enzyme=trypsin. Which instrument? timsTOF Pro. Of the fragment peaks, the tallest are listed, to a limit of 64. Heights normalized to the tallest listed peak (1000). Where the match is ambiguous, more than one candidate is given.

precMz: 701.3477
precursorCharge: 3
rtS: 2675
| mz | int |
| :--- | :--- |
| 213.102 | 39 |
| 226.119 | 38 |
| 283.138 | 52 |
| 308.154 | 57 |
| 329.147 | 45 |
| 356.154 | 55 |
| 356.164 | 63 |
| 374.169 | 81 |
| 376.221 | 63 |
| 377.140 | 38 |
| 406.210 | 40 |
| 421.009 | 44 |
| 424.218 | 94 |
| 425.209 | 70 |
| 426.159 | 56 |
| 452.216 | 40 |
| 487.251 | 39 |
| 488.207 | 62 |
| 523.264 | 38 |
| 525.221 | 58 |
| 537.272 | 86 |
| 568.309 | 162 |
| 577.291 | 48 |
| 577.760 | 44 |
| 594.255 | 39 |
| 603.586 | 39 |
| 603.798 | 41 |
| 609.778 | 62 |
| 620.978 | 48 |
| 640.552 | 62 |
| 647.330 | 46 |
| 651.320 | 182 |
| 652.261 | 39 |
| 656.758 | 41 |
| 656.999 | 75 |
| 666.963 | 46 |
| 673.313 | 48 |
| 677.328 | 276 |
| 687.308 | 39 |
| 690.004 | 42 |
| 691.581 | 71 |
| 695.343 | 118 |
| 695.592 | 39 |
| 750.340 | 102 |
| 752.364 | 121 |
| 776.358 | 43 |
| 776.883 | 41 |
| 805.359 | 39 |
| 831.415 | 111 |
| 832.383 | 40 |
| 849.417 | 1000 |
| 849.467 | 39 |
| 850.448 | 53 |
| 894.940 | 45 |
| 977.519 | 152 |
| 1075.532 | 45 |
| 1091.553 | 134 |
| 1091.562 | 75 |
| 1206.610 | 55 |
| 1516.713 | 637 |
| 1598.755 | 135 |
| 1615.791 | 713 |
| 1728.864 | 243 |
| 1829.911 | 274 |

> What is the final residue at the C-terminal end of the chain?
Arginine, written R.

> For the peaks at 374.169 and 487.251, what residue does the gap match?
The spacing comes out at 113.082. That corresponds to leucine or isoleucine (L/I), residue mass 113.084.

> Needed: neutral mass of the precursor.
Subtract 1.00728 from the m/z and multiply the result by 3: 2101.021 Da.

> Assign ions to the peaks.
y6	651.320
y7	752.364
y8	849.417
y8++	425.209
y9	977.519
y10	1091.562
y11++	603.798
y12++	677.328
y13	1516.713
y14	1615.791
y15	1728.864
y16	1829.911
b4	374.169
b5	487.251
y8-H2O	831.415
y8-NH3	832.383
y10-H2O++	537.272
y13-NH3++	750.340
y14-NH3	1598.755
b4-H2O	356.154
b6-H2O	568.309
parent-H2O+++	695.343
internal-LVY	376.221

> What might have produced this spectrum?
#1 GSQTLVYFDNKPTGQYAGR: 99%

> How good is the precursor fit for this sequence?
Error in ppm: -0.8 (calculated m/z 701.3482).